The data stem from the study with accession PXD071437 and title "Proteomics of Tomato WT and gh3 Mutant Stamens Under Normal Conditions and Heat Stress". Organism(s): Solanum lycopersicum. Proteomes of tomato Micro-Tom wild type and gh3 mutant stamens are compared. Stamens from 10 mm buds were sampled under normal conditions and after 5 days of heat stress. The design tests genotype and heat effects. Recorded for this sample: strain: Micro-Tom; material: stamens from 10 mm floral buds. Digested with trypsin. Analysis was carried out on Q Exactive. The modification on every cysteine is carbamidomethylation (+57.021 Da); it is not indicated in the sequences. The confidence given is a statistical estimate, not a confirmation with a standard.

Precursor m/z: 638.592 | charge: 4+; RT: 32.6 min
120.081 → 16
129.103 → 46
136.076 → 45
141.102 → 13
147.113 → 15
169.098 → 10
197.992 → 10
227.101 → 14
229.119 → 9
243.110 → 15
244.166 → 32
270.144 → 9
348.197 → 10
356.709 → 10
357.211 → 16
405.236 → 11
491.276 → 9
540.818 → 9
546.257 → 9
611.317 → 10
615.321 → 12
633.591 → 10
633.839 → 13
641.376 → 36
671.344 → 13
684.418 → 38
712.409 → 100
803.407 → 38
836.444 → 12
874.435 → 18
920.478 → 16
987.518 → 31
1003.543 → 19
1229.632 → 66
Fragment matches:
147.113,y1
244.166,y2
1003.543,y9
1229.632,y11
615.321,y11^2+
836.444,y15^2+
920.478,y17^2+
641.376,b6
712.409,b7
356.709,b7^2+
405.236,b8^2+
491.276,b10^2+
540.818,b11^2+
129.103,y1-18
348.197,b7-17^2+
684.418,a7
141.102,AP-28 internal
169.098,AP internal
227.101,PE internal
243.110,NQ internal
270.144,PAT internal
611.317,PATVNQ internal
Assignment: KRPSTAAPATVNQPESSINTEKPK
Chance of being right: 90%
Next best: none found
PTMs: none; Formula: C108H183N33O38; Backbone bonds with an ion: 10 of 23; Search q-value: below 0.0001